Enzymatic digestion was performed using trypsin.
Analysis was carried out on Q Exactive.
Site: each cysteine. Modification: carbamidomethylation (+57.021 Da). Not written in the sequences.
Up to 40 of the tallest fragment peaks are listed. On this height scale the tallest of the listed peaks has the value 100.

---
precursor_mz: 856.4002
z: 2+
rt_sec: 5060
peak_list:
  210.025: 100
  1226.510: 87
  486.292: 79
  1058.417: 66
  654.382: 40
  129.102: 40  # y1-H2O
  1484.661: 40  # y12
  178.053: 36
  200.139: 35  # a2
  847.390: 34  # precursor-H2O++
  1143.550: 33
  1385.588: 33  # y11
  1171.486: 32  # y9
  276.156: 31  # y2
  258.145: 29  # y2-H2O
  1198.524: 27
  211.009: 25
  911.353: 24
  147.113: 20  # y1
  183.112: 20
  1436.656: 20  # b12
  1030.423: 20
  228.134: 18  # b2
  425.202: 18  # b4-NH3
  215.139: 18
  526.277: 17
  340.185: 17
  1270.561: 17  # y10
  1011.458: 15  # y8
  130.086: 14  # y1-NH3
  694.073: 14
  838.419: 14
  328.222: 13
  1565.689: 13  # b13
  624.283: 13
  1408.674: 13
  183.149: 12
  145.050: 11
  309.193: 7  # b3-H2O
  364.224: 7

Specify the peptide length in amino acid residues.
It has 14 residues.

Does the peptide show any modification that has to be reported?
Negative.

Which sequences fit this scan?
{"QVVDVCDEFSKEEK": "high"}

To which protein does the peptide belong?
ATP-dependent RNA helicase p62 (Rm62, P19109), residues 502 to 515; it is shared, with other genes numbering 1.

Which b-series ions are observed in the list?
b2, b12 and b13.

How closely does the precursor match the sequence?
The calculated value is m/z 856.3958, and the resulting error is +5.1 ppm.

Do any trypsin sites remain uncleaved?
Missed sites: 1, after K11.